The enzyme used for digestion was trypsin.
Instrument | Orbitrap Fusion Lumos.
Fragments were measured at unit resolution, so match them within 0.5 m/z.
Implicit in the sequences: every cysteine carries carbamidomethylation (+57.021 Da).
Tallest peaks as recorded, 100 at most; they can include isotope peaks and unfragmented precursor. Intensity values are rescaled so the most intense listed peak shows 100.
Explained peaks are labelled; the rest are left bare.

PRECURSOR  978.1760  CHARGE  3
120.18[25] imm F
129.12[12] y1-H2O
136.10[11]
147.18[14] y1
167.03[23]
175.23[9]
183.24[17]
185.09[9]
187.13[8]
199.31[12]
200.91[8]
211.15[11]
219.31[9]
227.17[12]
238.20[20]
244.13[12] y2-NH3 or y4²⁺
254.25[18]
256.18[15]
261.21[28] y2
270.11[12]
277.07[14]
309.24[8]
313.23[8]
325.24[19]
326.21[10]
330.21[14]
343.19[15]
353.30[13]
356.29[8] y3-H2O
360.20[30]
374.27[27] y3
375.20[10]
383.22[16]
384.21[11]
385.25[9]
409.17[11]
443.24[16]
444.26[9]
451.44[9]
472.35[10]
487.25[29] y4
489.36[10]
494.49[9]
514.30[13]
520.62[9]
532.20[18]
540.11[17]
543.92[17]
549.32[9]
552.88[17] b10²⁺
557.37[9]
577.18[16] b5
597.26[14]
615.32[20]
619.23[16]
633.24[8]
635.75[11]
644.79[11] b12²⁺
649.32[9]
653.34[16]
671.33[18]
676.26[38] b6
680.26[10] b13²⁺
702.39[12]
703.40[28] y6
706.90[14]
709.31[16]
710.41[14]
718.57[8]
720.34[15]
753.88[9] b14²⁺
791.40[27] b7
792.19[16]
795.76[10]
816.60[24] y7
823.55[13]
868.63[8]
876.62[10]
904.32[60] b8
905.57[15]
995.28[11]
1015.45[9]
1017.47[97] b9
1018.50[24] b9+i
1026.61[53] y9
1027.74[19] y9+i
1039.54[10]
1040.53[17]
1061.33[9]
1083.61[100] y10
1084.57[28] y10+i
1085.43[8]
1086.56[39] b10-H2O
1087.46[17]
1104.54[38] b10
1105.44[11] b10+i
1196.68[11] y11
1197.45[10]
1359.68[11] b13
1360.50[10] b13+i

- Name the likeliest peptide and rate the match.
  (-17.03)-QPCAHVDIISPSAFETIGPIISELINK (confident)

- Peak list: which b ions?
  b5, b6, b7, b8, b9, b10, b12, b13 and b14.